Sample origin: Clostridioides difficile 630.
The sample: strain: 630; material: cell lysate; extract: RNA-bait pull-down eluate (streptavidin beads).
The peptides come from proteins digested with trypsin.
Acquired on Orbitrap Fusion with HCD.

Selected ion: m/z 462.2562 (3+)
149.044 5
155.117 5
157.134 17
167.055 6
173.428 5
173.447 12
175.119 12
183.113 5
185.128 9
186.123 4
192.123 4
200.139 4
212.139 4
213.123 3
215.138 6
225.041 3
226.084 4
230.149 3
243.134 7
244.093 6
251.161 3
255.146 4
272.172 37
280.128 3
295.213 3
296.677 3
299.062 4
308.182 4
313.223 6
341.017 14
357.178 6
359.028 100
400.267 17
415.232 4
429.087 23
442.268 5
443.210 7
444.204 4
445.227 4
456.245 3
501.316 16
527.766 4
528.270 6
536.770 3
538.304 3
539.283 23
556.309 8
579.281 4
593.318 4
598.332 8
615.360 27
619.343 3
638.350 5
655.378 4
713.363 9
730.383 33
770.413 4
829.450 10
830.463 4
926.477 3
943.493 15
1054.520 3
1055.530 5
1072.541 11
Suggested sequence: KAIENVDNTKPR
Reliability: confident
Lower-ranked matches: -
PTMs: none
Chemical formula: C58H101N19O20
Explained intensity: 62%
Protein match: Methionine synthase (CD630_35960, Q181J6)
Protein positions: 90-101
Order taken from the database: K1-A2
Ion assignments:
149.044 5 ?
155.117 5 ?
157.134 17 internal-AI-CO
167.055 6 ?
173.428 5 ?
173.447 12 ?
175.119 12 y1
183.113 5 b2-NH3
185.128 9 internal-AI
186.123 4 ?
192.123 4 y3-NH3²⁺
200.139 4 b2
212.139 4 internal-TK-H2O
213.123 3 b4-NH3²⁺
215.138 6 internal-IE-CO
225.041 3 ?
226.084 4 internal-EN-H2O
230.149 3 internal-TK
243.134 7 internal-IE
244.093 6 internal-EN
251.161 3 y4²⁺
255.146 4 y2-NH3
272.172 37 y2
280.128 3 ?
295.213 3 b3-H2O
296.677 3 ?
299.062 4 ?
308.182 4 y5²⁺
313.223 6 b3
341.017 14 ?
357.178 6 y6-NH3²⁺
359.028 100 ?
400.267 17 y3
415.232 4 y7²⁺
429.087 23 ?
442.268 5 b4
443.210 7 ?
444.204 4 ?
445.227 4 ?
456.245 3 internal-IENV
501.316 16 y4
527.766 4 y9-H2O²⁺
528.270 6 ?
536.770 3 y9²⁺
538.304 3 b5-H2O
539.283 23 b5-NH3
556.309 8 b5
579.281 4 ?
593.318 4 y10²⁺
598.332 8 y5-NH3
615.360 27 y5
619.343 3 ?
638.350 5 b6-NH3
655.378 4 b6
713.363 9 y6-NH3
730.383 33 y6
770.413 4 b7
829.450 10 y7
830.463 4 ?
926.477 3 y8-NH3
943.493 15 y8
1054.520 3 y9-H2O
1055.530 5 ?
1072.541 11 y9